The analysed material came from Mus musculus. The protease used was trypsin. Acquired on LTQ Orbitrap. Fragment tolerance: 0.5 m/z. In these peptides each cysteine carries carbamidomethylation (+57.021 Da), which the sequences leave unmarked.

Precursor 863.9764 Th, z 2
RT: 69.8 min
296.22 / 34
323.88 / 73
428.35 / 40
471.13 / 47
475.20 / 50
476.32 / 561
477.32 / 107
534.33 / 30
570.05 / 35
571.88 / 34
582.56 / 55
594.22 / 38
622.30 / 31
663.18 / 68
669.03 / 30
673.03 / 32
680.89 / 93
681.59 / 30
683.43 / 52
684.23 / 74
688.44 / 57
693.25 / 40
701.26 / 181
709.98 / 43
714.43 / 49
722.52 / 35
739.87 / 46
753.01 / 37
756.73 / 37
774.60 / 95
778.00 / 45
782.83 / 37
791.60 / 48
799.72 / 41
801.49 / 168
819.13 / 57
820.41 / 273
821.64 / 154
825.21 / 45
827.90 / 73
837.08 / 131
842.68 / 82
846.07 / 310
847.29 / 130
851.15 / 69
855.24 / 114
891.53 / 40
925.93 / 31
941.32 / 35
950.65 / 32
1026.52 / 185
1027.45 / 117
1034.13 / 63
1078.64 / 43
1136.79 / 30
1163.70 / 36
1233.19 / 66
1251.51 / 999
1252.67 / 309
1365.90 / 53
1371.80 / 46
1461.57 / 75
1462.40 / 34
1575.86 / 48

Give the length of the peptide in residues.
Peptide length = 15 residues.

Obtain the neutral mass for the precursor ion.
Neutral mass: 1725.938 Da; formula: (m/z − 1.00728) × 2.

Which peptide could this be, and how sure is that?
FTISDHPQPIDPLLK(+6)
Est. probability: 99%

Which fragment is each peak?
476.32: y4
477.32: y4 M+1
684.23: b6-NH3
701.26: b6
739.87: y13++
801.49: y7
855.24: precursor-H2O++
1026.52: y9
1027.45: y9 M+1
1163.70: y10
1251.51: b11
1252.67: b11 M+1

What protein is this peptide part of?
Cullin-associated NEDD8-dissociated protein 1 (Cand1, Q6ZQ38), residues 991 to 1005.

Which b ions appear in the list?
b6 and b11.